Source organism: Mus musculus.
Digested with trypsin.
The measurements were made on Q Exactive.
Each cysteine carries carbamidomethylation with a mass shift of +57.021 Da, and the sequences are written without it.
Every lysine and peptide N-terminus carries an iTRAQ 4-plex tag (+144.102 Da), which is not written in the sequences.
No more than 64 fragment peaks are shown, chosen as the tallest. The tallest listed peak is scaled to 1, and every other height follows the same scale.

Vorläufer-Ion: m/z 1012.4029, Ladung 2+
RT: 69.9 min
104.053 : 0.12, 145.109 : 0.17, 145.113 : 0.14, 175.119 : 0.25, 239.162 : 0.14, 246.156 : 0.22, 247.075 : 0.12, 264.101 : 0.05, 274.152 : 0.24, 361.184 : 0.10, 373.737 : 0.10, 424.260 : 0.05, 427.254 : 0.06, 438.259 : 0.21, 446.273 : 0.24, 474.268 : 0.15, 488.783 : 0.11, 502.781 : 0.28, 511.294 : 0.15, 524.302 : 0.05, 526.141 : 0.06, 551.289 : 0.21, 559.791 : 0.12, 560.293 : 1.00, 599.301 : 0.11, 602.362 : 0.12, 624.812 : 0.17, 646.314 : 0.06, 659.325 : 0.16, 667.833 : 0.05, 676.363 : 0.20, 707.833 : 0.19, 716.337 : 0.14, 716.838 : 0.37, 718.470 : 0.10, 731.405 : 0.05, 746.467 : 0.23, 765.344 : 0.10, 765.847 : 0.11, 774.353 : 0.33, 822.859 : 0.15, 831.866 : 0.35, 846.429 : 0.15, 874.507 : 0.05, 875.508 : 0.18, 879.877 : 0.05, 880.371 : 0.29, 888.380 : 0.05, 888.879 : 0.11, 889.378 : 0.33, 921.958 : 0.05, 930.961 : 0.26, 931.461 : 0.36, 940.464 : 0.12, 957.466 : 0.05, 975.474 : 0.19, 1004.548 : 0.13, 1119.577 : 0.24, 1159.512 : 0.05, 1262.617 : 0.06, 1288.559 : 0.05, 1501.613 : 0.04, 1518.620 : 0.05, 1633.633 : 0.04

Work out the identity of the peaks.
560.293 [b7^2], 716.838 [b10-H3PO4^2], 831.866 [b12-H3PO4^2], 774.353 [b11-H3PO4^2], 274.152 [b1], 446.273 [a3], 1119.577 [b7], 746.467 [b4], 246.156 [a1], 551.289 [b7-H2O^2], 875.508 [b5], 624.812 [b8^2], 145.109 [whole tag], 659.325 [b9-H3PO4^2], 474.268 [b3], 1004.548 [b6], 602.362 [internal-SLKE], 247.075 [y2-NH3], 104.053 [M immonium], 888.879 [b13-H3PO4^2], 361.184 [b2], 718.470 [a4], 646.314 [internal-KEED], 264.101 [y2]

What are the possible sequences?
ESLKEEDES[Phospho]DDDNM [99%]

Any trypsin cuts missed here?
1 skipped, after K4.

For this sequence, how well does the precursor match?
The calculated m/z equals 1012.4001; accordingly, the error equals +2.8 ppm.

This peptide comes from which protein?
Proteasome subunit alpha type-3 (Psma3, O70435), residues 242 to 255.

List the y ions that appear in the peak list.
y2.